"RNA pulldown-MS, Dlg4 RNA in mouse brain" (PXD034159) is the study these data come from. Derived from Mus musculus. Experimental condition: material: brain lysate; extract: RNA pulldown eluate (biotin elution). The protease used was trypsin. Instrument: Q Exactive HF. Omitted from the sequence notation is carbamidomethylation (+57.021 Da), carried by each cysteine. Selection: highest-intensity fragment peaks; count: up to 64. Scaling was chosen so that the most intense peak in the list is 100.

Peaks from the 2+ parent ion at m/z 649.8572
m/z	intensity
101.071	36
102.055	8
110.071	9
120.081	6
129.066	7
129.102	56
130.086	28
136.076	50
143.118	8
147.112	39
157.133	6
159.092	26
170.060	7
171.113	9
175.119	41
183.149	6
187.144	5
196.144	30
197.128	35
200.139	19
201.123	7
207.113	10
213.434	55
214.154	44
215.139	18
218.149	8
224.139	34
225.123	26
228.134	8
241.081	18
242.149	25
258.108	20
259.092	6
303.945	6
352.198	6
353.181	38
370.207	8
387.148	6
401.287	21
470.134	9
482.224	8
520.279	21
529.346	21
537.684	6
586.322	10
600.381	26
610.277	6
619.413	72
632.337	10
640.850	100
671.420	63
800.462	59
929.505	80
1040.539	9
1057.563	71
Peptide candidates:
1. QLQEEAAQLIR 99%
Chemical formula: C55H95N17O19 | Matched intensity: 59% | Bonds covered: 8 of 10 | Species: Mus musculus
Peak identities:
101.071	36	a1
102.055	8	imm(E)
110.071	9	n/a
120.081	6	n/a
129.066	7	n/a
129.102	56	n/a
130.086	28	n/a
136.076	50	n/a
143.118	8	n/a
147.112	39	n/a
157.133	6	n/a
159.092	26	n/a
170.060	7	n/a
171.113	9	n/a
175.119	41	y1
183.149	6	n/a
187.144	5	n/a
196.144	30	n/a
197.128	35	n/a
200.139	19	n/a
201.123	7	n/a
207.113	10	n/a
213.434	55	n/a
214.154	44	a2
215.139	18	n/a
218.149	8	n/a
224.139	34	b2-H2O
225.123	26	b2-NH3
228.134	8	n/a
241.081	18	int(EE-H2O)
242.149	25	b2
258.108	20	int(QE)
259.092	6	int(EE)
303.945	6	n/a
352.198	6	b3-H2O
353.181	38	b3-NH3
370.207	8	b3
387.148	6	int(QEE)
401.287	21	y3
470.134	9	n/a
482.224	8	b4-NH3
520.279	21	y9-H2O++
529.346	21	y4
537.684	6	n/a
586.322	10	n/a
600.381	26	y5
610.277	6	b5-H2O
619.413	72	n/a
632.337	10	n/a
640.850	100	p-H2O++
671.420	63	y6
800.462	59	y7
929.505	80	y8
1040.539	9	y9-NH3
1057.563	71	y9